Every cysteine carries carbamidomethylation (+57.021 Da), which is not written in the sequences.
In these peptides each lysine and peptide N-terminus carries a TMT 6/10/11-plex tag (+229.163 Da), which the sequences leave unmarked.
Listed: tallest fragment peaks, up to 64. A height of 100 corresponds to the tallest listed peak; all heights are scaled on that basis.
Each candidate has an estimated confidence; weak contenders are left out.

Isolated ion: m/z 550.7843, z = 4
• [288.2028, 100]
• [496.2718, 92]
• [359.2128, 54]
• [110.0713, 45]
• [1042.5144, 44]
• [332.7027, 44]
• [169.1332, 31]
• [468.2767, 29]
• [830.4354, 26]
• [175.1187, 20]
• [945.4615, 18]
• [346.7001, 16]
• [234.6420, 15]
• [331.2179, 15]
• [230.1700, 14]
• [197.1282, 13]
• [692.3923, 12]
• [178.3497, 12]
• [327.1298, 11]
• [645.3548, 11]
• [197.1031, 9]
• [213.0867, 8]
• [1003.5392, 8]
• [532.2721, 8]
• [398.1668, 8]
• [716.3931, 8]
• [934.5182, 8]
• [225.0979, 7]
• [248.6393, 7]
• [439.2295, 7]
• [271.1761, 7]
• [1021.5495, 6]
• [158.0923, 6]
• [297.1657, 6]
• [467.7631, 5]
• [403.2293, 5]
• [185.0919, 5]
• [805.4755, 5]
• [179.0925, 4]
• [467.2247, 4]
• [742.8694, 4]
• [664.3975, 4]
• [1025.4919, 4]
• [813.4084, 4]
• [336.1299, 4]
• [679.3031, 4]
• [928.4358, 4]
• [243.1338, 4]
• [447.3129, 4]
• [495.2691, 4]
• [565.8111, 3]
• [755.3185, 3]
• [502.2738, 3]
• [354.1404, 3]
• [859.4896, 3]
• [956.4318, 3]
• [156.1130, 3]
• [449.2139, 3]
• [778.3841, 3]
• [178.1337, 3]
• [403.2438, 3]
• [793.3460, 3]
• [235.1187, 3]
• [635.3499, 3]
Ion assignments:
- 110.0713: imm(H)
- 158.0923: y1-17
- 169.1332: int PV-28
- 175.1187: y1
- 185.0919: int PD-28
- 197.1031: int SH-28
- 197.1282: int PV
- 213.0867: int PD
- 225.0979: int SH
- 230.1700: tag ion
- 235.1187: int HP
- 243.1338: int IE
- 248.6393: b2^2+
- 271.1761: y2-17
- 288.2028: y2
- 297.1657: b3^2+
- 327.1298: int PDN
- 331.2179: a1
- 336.1299: int ESH-18
- 346.7001: b4^2+
- 354.1404: int ESH
- 359.2128: b1
- 398.1668: int PDNA
- 403.2293: y3
- 403.2438: b5^2+
- 467.2247: int IESH
- 467.7631: b6^2+
- 468.2767: a2
- 496.2718: b2
- 502.2738: b7-18^2+
- 532.2721: y4
- 645.3548: y5
- 664.3975: a4
- 692.3923: b4
- 716.3931: y6
- 742.8694: b11^2+
- 778.3841: b12^2+
- 805.4755: b5
- 813.4084: y7-17
- 830.4354: y7
- 928.4358: y8-17
- 934.5182: b6
- 945.4615: y8
- 1003.5392: b7-18
- 1021.5495: b7
- 1025.4919: y9-17
- 1042.5144: y9
Sequence: EHPVIESHPDNALEDLR
Conf.: 99%
Formula: C92[13C]4H151N26[15N]O32; Precursor error: -1.9 ppm; Share of listed intensity explained: 85%; Bond coverage: 16 of 16; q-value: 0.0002; Observed mass: 2199.108 Da

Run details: The study's record names Homo sapiens and Mus musculus. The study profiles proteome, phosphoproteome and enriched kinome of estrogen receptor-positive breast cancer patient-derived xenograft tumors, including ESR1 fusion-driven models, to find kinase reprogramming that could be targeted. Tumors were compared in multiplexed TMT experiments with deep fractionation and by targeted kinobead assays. Sample details: material: patient-derived xenograft tumor; clinical group: ER-positive breast cancer; fraction: 05. Digestion was done with trypsin. The instrument was LTQ Orbitrap, and the fragmentation method was HCD.